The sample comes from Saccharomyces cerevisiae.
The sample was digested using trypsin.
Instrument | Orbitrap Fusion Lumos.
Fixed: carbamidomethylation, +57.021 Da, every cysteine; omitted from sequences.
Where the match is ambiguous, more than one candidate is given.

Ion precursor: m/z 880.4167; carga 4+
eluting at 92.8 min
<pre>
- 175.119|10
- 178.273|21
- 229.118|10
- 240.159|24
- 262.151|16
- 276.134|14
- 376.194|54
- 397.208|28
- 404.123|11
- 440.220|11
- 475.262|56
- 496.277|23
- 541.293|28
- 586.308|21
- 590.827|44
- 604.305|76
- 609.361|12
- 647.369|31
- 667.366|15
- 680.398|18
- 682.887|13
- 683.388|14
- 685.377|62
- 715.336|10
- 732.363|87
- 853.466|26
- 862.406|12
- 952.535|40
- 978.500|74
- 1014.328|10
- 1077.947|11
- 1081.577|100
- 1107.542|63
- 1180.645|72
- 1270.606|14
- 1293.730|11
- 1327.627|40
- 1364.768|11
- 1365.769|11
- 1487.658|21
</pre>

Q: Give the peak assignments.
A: 175.119 [y1] | 229.118 [int. VE] | 262.151 [y2] | 276.134 [int. FQ] | 376.194 [y3] | 397.208 [int. PAVE] | 404.123 [int. CDQ] | 440.220 [y7++] | 475.262 [y4] | 496.277 [int. PAVEV] | 604.305 [y5] | 609.361 [int. PAVEVI] | 715.336 [y6-NH3] | 732.363 [y6] | 862.406 [y7-NH3] | 978.500 [y8] | 1077.947 [y17++] | 1107.542 [y9] | 1270.606 [y10] | 1327.627 [y11] | 1487.658 [y12]

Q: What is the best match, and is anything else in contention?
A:
#1 RVSDVKPAVEVIAYTCDQCGYEVFQEVNSR, 0.90

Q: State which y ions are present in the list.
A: y1, y2, y3, y4, y5, y6, y7, y8, y9, y10, y11, y12 and y17.

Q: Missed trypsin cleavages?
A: Yes, 1: after R1.

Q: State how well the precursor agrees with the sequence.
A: Since the calculated m/z is 880.4224, the error works out to -6.5 ppm.

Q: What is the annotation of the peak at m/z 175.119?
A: m/z 175.119 represents y1, namely the last residue (R), charge 1+.